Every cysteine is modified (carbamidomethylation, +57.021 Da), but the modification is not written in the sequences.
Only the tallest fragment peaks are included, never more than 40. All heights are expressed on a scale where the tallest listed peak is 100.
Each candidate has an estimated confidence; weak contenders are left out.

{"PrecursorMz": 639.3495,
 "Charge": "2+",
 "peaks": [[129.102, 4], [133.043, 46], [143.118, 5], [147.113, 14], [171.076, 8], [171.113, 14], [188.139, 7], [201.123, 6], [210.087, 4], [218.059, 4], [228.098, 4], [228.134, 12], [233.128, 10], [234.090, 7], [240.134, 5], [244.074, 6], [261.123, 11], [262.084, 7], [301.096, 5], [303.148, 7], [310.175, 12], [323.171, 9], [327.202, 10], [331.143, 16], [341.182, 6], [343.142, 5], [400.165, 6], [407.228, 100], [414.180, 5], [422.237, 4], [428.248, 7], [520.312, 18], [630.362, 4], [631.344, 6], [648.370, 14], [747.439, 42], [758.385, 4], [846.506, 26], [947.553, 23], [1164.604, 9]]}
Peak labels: 147.113 y1 +K | 310.175 y2 +Y | 407.228 y3 +P | 520.312 y4 +I | 648.370 y5 +Q | 747.439 y6 +V | 846.506 y7 +V | 947.553 y8 +T | 1164.604 y10 +GC | 171.113 b2 +LG | 331.143 b3 +C | 758.385 b7 | 129.102 y1-H2O | 631.344 y5-NH3 | 414.180 b4-H2O | 143.118 a2 | 303.148 a3 | 201.123 int TV | 218.059 int GC | 228.134 int VQ | 233.128 int PY-CO | 234.090 int CT-CO | 244.074 int CT-H2O | 261.123 int PY | 262.084 int CT | 327.202 int VVQ | 428.248 int TVVQ | 133.043 immonium C(cam)
Likeliest peptide: LGCTVVQIPYK
Posterior probability: 99%
Monoisotopic mass: 1276.6849 Da; Mass error: -0.4 ppm; Intensity explained: 87%; Bonds covered: 10 of 10

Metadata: Derived from Xenopus tropicalis. Sample conditions: material: whole embryo lysate, soluble fraction; genotype: wild type; treatment: uninjected control; time: stage 11.5. The experiment used LTQ Orbitrap Elite as its mass spectrometer.